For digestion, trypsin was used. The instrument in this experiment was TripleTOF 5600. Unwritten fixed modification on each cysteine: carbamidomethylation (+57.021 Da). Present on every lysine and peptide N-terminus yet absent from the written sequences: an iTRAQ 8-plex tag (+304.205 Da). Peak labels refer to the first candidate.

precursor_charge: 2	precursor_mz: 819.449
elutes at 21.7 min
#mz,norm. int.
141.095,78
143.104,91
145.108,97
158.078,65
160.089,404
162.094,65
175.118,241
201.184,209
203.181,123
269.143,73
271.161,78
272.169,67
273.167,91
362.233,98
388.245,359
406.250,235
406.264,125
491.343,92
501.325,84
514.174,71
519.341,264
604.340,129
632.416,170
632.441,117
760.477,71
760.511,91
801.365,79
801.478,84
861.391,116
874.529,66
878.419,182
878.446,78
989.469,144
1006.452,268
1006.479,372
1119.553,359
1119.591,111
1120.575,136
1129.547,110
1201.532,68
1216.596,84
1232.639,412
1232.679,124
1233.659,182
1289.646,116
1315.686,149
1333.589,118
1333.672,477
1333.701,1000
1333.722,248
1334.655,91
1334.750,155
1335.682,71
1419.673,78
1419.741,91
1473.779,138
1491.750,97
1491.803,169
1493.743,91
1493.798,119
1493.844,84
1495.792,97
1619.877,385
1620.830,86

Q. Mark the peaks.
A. y1 (175.118), y6 (604.340), y8 (878.419), y9 (1006.479), y10 (1119.553), y11 (1232.639), b1 (406.264), b2 (519.341), b3 (632.441), b4 (760.477), b5 (874.529), y8-NH3 (861.391), b2-H2O (501.325), b10-NH3 (1333.672), a2 (491.343)

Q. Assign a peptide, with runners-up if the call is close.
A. TLIQNCGASTIR
Reliability: 0.99

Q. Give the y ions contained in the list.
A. y1, y6, y8, y9, y10 and y11.

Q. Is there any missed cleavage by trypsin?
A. Count: 0.